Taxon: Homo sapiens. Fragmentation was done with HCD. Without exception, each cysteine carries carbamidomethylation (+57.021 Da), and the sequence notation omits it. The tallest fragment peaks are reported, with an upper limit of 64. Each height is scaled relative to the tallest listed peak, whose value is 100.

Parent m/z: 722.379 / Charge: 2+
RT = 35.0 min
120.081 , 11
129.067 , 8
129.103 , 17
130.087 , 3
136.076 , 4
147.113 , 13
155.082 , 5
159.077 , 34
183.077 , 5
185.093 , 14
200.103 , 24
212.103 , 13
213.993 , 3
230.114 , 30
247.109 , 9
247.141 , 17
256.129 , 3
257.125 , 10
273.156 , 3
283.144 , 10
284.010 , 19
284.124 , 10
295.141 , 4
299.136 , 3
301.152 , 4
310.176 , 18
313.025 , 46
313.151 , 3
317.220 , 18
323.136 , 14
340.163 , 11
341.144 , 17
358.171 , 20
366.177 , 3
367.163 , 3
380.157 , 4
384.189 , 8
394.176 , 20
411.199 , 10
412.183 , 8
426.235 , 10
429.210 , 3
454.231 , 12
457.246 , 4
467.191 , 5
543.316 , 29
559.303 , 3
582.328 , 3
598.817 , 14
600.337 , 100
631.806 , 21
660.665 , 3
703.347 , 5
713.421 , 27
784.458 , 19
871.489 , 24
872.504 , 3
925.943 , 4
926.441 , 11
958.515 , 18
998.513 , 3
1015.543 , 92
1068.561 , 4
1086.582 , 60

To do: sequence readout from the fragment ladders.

The neutral mass of the precursor (m/z 722.379, 2+) is 1442.743 Da.

y-ion ladder, read starting at the C-terminus, from H2O plus a proton (19.018):
y1 147.113: +128.095 = K
y3 317.220: +170.107 = a gap that could be A + V, or G + L/I
y5 543.316: +226.096 = a gap that could be E + P
y6 600.337: +57.021 = G
y7 713.421: +113.084 = L/I
y8 784.458: +71.037 = A
y9 871.489: +87.031 = S
y10 958.515: +87.026 = S
y11 1015.543: +57.028 = G
y12 1086.582: +71.039 = A
Going from the last y ion to the whole peptide (MH+): 357.17 = residues left unassigned

For the b series, read from the N-terminus and start from a proton (1.007):
b2 159.077: +158.070 = a gap that could be A + S, or G + T
b3 230.114: +71.037 = A
b4 358.171: +128.057 = Q
b5 429.210: +71.039 = A

Partial sequence: [158.070]AQAGSSALG[226.096][170.107]K. Each L may be isoleucine.

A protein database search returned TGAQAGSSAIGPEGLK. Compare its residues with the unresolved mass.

TG accounts for the 158.070 gap (calc. 158.069).
PE accounts for the 226.096 gap (calc. 226.095).
GL accounts for the 170.107 gap (calc. 170.106).
Whole peptide: calculated 1442.737 Da, measured 1442.743.

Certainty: 0.99
Assignments: 129.067 (int GA) | 129.103 (y1-H2O) | 130.087 (y1-NH3) | 147.113 (y1) | 155.082 (int GP) | 159.077 (b2) | 200.103 (int AQ) | 212.103 (b3-H2O) | 230.114 (b3) | 257.125 (int GAQ) | 284.124 (int GPE) | 317.220 (y3) | 340.163 (b4-H2O) | 341.144 (b4-NH3) | 358.171 (b4) | 411.199 (b5-H2O) | 412.183 (b5-NH3) | 429.210 (b5) | 543.316 (y5) | 582.328 (y6-H2O) | 598.817 (y13-H2O 2+) | 600.337 (y6) | 713.421 (y7) | 784.458 (y8) | 871.489 (y9) | 958.515 (y10) | 998.513 (y11-NH3) | 1015.543 (y11) | 1068.561 (y12-H2O) | 1086.582 (y12)